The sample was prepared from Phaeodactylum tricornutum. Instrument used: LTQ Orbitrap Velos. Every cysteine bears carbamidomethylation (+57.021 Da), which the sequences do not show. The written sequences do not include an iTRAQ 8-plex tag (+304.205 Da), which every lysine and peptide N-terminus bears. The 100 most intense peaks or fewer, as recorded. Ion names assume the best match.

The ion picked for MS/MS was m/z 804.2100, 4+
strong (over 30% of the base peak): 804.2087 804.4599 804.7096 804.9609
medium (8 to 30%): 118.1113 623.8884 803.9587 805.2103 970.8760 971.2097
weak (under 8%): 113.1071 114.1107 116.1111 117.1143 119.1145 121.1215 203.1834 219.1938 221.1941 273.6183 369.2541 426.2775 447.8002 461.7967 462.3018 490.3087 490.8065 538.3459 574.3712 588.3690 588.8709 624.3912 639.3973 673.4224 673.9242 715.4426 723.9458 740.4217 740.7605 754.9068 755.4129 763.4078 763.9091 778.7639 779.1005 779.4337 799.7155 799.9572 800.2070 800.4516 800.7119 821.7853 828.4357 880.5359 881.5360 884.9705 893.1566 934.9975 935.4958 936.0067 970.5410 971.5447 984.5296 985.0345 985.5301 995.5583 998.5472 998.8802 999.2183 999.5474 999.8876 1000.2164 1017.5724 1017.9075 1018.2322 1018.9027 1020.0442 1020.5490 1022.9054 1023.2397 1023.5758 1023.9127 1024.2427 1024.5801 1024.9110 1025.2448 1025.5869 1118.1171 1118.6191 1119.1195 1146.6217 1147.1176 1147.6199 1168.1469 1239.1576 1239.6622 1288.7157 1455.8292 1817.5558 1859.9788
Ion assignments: 538.35 (y2 +SK); 639.40 (y3 +T); 880.54 (y6 +GAL); 995.56 (y7 +D); 763.41 (y12 2+); 935.00 (y15 2+ +TIE); 984.53 (y16 2+ +V); 1020.04 (y17 2+ +A); 1118.12 (y19 2+ +PV); 1146.62 (y20 2+ +G); 1239.16 (y22 2+ +NA); 369.25 (b1 2+ +K); 426.28 (b2 2+ +N); 461.80 (b3 2+ +A); 490.31 (b4 2+ +G); 588.37 (b6 2+ +PV); 623.89 (b7 2+ +A); 673.42 (b8 2+ +V); 723.95 (b9 2+ +T); 740.42 (b16 3+); 778.76 (b17 3+ +D); 715.44 (b9-NH3 2+); 799.72 (p-H2O 4+); 799.96 (p-NH3 4+); 804.21 (p 4+); 113.11 (reporter ion); 114.11 (reporter ion); 116.11 (reporter ion); 117.11 (reporter ion); 118.11 (reporter ion); 119.11 (reporter ion); 121.12 (reporter ion); 462.30 (b3 2+ M+1); 490.81 (b4 2+ M+1); 588.87 (b6 2+ M+1); 624.39 (b7 2+ M+1); 673.92 (b8 2+ M+1); 740.76 (b16 3+ M+1); 763.91 (y12 2+ M+1); 779.10 (b17 3+ M+1); 779.43 (b17 3+ M+2); 800.21 (p-NH3 4+ M+1); 800.45 (p-NH3 4+ M+2); 800.71 (p-NH3 4+ M+3); 804.46 (p 4+ M+1); 804.71 (p 4+ M+2); 804.96 (p 4+ M+3); 881.54 (y6 M+1); 935.50 (y15 2+ M+1); 936.01 (y15 2+ M+2); 985.03 (y16 2+ M+1); 985.53 (y16 2+ M+2); 1020.55 (y17 2+ M+1); 1118.62 (y19 2+ M+1); 1119.12 (y19 2+ M+2); 1147.12 (y20 2+ M+1); 1147.62 (y20 2+ M+2); 1239.66 (y22 2+ M+1)
Rank 1: KNAGPVAVTIETTRGDDGALTSK
Confidence in the match: 99%
Other possibilities: n/a
Modifications: only the fixed ones
Formula: C117[13C]21H237N38[15N]3O45
Calculated monoisotopic mass: 3212.8133 Da
Backbone bonds with an ion: 13 of 22
Residues whose order the peaks leave open: P5-V6, I10-E11, T12-D16, G18-L20, S22-K23